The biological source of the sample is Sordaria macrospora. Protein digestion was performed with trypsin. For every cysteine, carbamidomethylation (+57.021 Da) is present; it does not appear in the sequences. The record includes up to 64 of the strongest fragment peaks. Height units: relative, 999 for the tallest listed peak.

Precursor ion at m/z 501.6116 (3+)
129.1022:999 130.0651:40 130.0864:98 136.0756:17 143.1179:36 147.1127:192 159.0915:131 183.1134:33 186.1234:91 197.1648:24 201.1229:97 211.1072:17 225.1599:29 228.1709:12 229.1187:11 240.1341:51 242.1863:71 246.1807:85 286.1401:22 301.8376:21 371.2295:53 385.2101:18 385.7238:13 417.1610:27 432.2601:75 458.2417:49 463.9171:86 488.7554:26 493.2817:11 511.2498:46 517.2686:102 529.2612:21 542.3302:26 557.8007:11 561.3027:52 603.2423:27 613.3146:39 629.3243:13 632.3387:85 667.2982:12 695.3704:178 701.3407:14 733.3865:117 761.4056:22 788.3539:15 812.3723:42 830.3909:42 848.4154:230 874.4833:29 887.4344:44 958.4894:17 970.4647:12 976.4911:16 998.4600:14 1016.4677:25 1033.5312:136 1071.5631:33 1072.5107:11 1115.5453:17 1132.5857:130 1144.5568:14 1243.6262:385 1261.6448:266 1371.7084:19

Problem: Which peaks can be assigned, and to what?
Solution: 147.1127 is y1, 246.1807 is y2, 432.2601 is y3, 561.3027 is y4, 632.3387 is y5, 733.3865 is y6, 848.4154 is y7, 488.7554 is y8++, 1033.5312 is y9, 517.2686 is y9++, 1261.6448 is y11, 695.3704 is y12++, 463.9171 is y12+++, 242.1863 is b2, 371.2295 is b3, 385.7238 is b7++, 1071.5631 is b10, 629.3243 is b11++, 129.1022 is y1-H2O, 130.0864 is y1-NH3, 228.1709 is y2-H2O, 958.4894 is y8-H2O, 557.8007 is y10-H2O++, 1243.6262 is y11-H2O, 225.1599 is b2-NH3, 186.1234 is internal GK, 201.1229 is internal EV-CO, 211.1072 is internal EV-H2O, 229.1187 is internal EV, 286.1401 is internal EVG, 417.1610 is internal DTAE, 159.0915 is imm. W

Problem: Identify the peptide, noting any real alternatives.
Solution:
1) LKEVGKDTAEWVK	very strong